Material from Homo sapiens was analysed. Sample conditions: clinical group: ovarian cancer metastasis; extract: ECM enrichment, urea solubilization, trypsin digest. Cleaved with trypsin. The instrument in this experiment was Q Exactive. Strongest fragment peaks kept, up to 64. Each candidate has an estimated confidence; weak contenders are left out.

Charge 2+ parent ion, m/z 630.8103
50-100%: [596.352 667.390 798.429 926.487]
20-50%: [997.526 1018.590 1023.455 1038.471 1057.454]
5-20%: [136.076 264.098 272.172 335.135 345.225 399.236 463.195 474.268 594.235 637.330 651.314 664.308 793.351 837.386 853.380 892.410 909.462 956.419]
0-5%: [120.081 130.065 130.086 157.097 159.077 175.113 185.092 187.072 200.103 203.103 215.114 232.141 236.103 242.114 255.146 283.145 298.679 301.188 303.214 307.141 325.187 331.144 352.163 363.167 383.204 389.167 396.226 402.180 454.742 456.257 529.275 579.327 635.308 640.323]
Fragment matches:
136.076  imm(Y)
200.103  int. AQ
236.103  a2
255.146  y2-NH3
264.098  b2
272.172  y2
298.679  y5++
307.141  a3
325.187  int. PVQ
331.144  int. AQM
335.135  b3
363.167  int. YAQ
383.204  y3-NH3
396.226  int. APVQ
402.180  int. AQMA
463.195  b4
579.327  y5-NH3
594.235  b5
596.352  y5
667.390  y6
798.429  y7
909.462  y8-NH3
926.487  y8
997.526  y9
Assignment: (+43.01)-GYAQMAPVQPR (0.90)
Mods: carbamylation on the N-terminus | Elemental formula: C54H85N17O16S | Error: -1.6 ppm | Bond coverage: 6 of 10 | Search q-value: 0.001 | Observed mass: 1259.606 Da | Order taken from the database: G1-Y2, P7-Q9, P10-R11